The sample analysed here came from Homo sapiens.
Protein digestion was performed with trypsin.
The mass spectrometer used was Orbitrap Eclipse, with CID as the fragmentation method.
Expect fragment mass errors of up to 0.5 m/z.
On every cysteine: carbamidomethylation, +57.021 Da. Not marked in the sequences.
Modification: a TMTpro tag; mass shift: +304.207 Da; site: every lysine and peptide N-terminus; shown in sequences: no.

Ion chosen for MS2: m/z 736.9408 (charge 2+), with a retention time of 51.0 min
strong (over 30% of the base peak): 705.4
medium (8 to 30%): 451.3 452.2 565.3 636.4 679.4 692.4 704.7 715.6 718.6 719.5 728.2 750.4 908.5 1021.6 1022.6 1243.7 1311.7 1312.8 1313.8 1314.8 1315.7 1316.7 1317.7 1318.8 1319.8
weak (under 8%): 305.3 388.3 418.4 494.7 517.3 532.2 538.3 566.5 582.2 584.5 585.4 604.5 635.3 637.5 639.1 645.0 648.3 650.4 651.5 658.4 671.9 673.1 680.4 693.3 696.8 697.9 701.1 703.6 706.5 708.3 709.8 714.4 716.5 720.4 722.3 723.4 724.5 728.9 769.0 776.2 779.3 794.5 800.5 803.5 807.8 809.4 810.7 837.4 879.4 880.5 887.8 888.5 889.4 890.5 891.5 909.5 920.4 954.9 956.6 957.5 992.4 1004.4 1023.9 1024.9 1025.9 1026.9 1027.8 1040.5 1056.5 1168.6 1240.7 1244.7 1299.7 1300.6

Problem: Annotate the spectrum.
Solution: 705.4 y4-H2O, 728.2 precursor-H2O++, 452.2 b1, 1021.6 y7, 565.3 y2 or b2, 679.4 b3, 908.5 y6 or b6, 451.3 y1, 1022.6 b7, 636.4 y3, 750.4 b4, 723.4 y4, 794.5 y5, 837.4 b5, 637.5 y3 13C, 680.4 b3 13C, 724.5 y4 13C, 809.4 a5

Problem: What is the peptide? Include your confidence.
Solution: FLNASANK
Posterior probability: 99%

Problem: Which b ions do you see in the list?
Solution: b1, b3, b4, b5 and b7.

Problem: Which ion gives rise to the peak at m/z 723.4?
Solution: That's y4 at m/z 723.4, in other words the last 4 residues (SANK), charge 1+.

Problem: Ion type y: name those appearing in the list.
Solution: y1, y3, y4, y5 and y7.

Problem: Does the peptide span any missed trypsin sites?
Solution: It has none.